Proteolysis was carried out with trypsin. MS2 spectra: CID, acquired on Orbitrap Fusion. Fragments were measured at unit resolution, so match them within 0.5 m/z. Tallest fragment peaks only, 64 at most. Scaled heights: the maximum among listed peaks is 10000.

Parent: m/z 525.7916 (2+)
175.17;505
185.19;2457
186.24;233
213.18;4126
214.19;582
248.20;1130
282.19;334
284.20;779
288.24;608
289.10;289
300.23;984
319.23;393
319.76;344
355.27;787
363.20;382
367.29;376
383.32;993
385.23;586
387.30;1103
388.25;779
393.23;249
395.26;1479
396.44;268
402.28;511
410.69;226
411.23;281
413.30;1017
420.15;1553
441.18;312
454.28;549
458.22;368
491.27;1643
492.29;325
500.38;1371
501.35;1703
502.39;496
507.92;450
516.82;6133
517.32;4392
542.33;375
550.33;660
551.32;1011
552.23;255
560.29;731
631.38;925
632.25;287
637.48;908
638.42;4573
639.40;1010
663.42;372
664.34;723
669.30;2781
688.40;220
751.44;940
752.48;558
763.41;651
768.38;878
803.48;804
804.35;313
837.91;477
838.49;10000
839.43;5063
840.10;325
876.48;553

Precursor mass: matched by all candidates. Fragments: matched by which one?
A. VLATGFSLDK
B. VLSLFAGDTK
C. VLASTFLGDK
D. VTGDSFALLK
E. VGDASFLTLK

B, that is, VLSLFAGDTK.

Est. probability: 0.99
Annotation: {"a2": 185.19, "b2": 213.18, "y2": 248.20, "b3-18": 282.19, "b3": 300.23, "y3": 363.20, "a4": 385.23, "b4-18": 395.26, "b4-18 isotope": 396.44, "y4-18": 402.28, "b4": 413.30, "y4": 420.15, "y5": 491.27, "y5 isotope": 492.29, "precursor-18^2+": 516.82, "b5-18": 542.33, "b5": 560.29, "b6": 631.38, "b6 isotope": 632.25, "y6": 638.42, "y6 isotope": 639.40, "b7": 688.40, "y7": 751.44, "y7 isotope": 752.48, "b8": 803.48, "b8 isotope": 804.35, "y8": 838.49, "y8 isotope": 839.43, "a9": 876.48}